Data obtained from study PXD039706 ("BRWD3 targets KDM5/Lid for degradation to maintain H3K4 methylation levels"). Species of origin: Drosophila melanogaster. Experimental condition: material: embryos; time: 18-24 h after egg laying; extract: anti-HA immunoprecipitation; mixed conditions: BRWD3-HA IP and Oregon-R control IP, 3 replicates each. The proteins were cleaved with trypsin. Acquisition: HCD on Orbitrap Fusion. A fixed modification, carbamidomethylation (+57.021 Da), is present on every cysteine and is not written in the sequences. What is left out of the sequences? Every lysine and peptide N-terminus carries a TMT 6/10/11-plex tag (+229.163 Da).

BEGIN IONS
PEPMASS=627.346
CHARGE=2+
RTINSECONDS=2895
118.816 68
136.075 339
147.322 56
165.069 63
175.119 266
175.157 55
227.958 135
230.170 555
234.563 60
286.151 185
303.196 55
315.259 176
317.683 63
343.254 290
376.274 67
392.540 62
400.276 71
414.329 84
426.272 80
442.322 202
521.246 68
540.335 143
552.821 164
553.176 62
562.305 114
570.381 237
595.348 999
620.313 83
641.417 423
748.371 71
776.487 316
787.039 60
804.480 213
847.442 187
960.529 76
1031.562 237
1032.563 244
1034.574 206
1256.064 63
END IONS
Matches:
* LVQAYM[Oxidation]QR [99%]
Chemical formula: C52[13C]4H93N14[15N]O15S
Calculated mass: 1252.6801 Da
Share of listed intensity explained: 67%
Cleavages seen: 6 of 7
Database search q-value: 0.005
Precursor neutral mass: 1252.677 Da
Matched peaks: 136.075 [immonium Y] | 175.119 [y1] | 230.170 [tag ion] | 286.151 [y2-NH3] | 315.259 [a1] | 343.254 [b1] | 414.329 [a2] | 442.322 [b2] | 570.381 [b3] | 595.348 [precursor-CH4SO++] | 620.313 [y5-CH4SO] | 641.417 [b4] | 748.371 [y6-CH4SO] | 776.487 [a5] | 804.480 [b5] | 847.442 [y7-CH4SO]